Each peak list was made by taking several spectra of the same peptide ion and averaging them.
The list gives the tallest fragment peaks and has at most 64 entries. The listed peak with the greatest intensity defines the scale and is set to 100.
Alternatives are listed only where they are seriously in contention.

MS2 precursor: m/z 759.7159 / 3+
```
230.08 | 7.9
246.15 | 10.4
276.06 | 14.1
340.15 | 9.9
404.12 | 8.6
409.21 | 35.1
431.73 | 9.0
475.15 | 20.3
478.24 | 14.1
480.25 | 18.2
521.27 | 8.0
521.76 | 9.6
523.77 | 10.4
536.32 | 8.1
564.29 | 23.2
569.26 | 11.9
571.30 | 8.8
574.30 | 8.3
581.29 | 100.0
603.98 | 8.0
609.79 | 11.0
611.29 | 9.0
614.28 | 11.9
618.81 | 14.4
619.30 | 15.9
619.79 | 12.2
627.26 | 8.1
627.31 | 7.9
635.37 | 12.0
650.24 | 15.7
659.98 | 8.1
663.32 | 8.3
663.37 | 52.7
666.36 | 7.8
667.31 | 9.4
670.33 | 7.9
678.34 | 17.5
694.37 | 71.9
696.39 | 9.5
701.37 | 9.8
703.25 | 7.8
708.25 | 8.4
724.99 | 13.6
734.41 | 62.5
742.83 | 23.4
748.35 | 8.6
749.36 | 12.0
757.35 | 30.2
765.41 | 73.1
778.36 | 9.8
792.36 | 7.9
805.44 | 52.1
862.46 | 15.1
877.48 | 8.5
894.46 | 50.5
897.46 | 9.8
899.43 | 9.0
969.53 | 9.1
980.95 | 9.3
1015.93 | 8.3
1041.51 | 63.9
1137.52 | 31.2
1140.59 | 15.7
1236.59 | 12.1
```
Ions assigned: 246.15 y2+ | 276.06 internal-C[+57.0215]D | 404.12 internal-AGC[+57.0215]D | 409.21 y3+ | 431.73 b9++ | 480.25 y4+ | 521.27 y9++ | 521.76 y9++ 13C | 536.32 a5+ | 564.29 b5+ | 569.26 b11++ | 581.29 y5+ | 609.79 b12-H2O++ | 618.81 b12++ | 619.30 y11-H2O++ | 619.79 y11-NH3++ | 635.37 a6+ | 663.37 b6+ | 694.37 y6+ | 734.41 b7+ | 765.41 y7+ | 792.36 b15++ | 805.44 b8+ | 862.46 b9+ | 894.46 y8+ | 899.43 b17++ | 1041.51 y9+ | 1137.52 b11+ | 1140.59 y10+ | 1236.59 b12+
Top candidate: AHILEVAAGC[+57.0215]DVFEALTAYAR
Probability correct: 99%
Also possible: none close
Molecular formula: C101H157N27O31S | Explained intensity: 69% | Order taken from the database: A1-E5, C10-D11, A20-R21

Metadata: Sample from Zea mays. MS2 fragmentation method: CID.